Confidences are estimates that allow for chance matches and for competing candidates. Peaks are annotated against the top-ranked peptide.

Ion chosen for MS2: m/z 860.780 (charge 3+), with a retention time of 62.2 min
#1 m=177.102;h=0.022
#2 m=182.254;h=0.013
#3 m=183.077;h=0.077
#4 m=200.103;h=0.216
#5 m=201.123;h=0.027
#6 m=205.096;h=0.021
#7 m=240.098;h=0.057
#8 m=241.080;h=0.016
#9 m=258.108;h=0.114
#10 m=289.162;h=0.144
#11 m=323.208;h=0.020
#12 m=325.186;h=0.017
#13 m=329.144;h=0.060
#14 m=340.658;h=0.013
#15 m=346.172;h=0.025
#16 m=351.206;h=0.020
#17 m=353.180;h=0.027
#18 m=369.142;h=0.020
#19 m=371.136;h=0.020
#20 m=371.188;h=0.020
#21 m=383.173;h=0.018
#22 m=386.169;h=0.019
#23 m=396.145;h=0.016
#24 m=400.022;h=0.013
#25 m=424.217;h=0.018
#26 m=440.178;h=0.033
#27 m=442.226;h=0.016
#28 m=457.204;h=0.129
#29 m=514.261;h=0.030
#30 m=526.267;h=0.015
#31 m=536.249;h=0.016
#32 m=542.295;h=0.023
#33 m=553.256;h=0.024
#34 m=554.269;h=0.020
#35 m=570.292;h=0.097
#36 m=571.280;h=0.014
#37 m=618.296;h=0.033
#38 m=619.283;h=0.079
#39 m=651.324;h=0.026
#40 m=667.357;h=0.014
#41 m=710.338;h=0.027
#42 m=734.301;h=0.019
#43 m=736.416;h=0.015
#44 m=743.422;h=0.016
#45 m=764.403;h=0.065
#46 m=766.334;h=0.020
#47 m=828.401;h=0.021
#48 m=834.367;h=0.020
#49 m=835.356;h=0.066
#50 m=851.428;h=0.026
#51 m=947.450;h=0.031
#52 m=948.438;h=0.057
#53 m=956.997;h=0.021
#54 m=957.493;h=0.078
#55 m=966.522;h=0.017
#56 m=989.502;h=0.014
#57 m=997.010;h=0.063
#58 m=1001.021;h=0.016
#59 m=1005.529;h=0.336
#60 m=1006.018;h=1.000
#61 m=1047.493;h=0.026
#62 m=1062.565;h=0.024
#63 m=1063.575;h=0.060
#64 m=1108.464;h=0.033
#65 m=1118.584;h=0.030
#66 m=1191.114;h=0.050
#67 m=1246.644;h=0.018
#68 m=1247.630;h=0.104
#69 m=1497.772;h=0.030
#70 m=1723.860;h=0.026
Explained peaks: 1006.018 (y18++); 200.103 (b2+); 289.162 (y2+); 457.204 (b4+); 258.108 (int(QE)); 1247.630 (y11+); 570.292 (b5+); 619.283 (y5+); 957.493 (y17++); 183.077 (b2-NH3+); 835.356 (y7+); 764.403 (b7+); 997.010 (y18-H2O++); 329.144 (b3+); 948.438 (y8+); 240.098 (int(QE-H2O)); 1191.114 (y21++); 440.178 (b4-NH3+); 1497.772 (y13+); 201.123 (int(IS)); 651.324 (int(PPGVYH)); 1047.493 (y9+); 1062.565 (y19++); 553.256 (b5-NH3+); 542.295 (a5+); 351.206 (int(PPGV)); 386.169 (int(QEQ)); 734.301 (y6+); 1246.644 (y22-NH3++); 667.357 (b12++)
Peptide candidates:
1) AQEQIPPGVYHISLVLTDSQN[+0.9840]NR [80%]
2) AQEQIPPGVYHISLVLTDSQ[+0.9840]NNR [5%]
The site of the modification is ambiguous.
Protein's organism: Homo sapiens

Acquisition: Taxon: Homo sapiens. Conditions of this sample: material: serum antibodies; clinical group: pemphigus; extract: desmoglein affinity-purified (bound) fraction; method: LC-MS/MS, Q Exactive Plus. Peptides were produced with trypsin as the protease. The method of fragmentation was HCD.